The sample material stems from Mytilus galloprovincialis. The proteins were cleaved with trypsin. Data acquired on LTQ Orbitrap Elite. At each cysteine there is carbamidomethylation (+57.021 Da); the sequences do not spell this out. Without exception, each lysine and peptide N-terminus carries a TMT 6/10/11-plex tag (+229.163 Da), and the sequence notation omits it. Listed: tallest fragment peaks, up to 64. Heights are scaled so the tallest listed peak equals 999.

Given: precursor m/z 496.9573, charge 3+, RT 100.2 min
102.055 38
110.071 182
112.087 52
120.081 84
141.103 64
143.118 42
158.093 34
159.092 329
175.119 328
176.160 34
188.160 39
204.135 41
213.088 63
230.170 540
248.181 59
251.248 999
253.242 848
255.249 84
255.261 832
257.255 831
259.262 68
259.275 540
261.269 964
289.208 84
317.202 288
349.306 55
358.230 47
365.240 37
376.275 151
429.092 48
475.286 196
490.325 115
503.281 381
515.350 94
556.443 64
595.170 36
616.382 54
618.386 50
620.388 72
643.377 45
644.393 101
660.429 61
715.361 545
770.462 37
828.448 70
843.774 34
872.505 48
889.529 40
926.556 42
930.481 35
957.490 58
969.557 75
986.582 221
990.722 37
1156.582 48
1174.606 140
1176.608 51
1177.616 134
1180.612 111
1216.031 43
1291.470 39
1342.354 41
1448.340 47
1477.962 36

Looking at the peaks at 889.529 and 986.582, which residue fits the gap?
Gap of 97.053 observed, consistent with residue mass 97.053 for proline (P).

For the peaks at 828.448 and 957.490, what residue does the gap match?
Observed 129.042, residue mass 129.043, matched to glutamate (E).

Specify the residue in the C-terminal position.
Residue: arginine (R).

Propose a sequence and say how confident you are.
SWPDLEKR
Estimated confidence: 0.99

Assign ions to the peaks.
- 102.055: immonium E
- 112.087: immonium R-NH3
- 158.093: y1-NH3
- 159.092: immonium W
- 175.119: y1
- 230.170: whole tag
- 289.208: a1
- 317.202: b1
- 475.286: a2
- 503.281: b2
- 515.350: y2-NH3
- 644.393: y3-NH3
- 715.361: b4
- 828.448: b5
- 872.505: y5-NH3
- 889.529: y5
- 957.490: b6
- 969.557: y6-NH3
- 986.582: y6

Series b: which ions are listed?
b1, b2, b4, b5 and b6.

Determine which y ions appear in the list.
y1, y5 and y6.